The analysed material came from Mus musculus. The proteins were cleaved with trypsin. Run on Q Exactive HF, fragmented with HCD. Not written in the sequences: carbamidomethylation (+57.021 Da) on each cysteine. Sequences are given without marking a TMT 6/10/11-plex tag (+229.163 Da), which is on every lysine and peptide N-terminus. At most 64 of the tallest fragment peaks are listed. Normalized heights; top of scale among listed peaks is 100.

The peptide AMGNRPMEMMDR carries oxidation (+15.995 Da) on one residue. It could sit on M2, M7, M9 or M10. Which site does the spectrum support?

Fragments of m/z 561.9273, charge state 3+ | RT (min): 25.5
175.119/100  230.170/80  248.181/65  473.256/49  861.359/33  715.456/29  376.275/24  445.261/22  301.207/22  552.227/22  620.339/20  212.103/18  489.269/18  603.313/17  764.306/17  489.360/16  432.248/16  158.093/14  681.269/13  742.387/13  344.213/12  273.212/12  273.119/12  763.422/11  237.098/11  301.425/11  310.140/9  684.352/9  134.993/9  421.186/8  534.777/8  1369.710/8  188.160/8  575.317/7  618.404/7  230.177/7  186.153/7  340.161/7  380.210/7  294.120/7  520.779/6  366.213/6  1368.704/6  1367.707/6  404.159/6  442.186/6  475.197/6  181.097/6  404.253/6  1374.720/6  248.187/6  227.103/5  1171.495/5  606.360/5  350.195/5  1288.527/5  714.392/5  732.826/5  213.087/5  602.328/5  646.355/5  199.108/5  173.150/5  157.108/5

Ion(s) y4 at 552.227 and y5 at 681.269: match for M7, no match for M9. y3 at 421.186, y4 at 552.227 and y5 at 681.269: consistent with M7, not with M10. M7, not M2, is consistent with b2 at 432.248, b3 at 489.269 and b4 at 603.313. The answer is M7, corresponding to AMGNRPM(ox)EMMDR.

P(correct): 99%
Marked peaks: y1 (175.12) | y3 (421.19) | y4 (552.23) | y5 (681.27) | b1 (301.21) | b2 (432.25) | b3 (489.27) | b4 (603.31) | b5^2 (380.21) | y1-H2O (157.11) | y1-NH3 (158.09) | y2-NH3 (273.12) | y3-NH3 (404.16) | y6-CH4SO (764.31) | y7-CH4SO (861.36) | b5-NH3 (742.39) | a1 (273.21) | a2 (404.25) | a4 (575.32) | intact tag (230.17)
Likely also present: GGEPNQRPELK/3 at m/z 561.66, with b2 (344.21) | y1 (376.28) | b3 (473.26) | y2 (489.36) | y3 (618.40) | b5 (684.35) | y4 (715.46)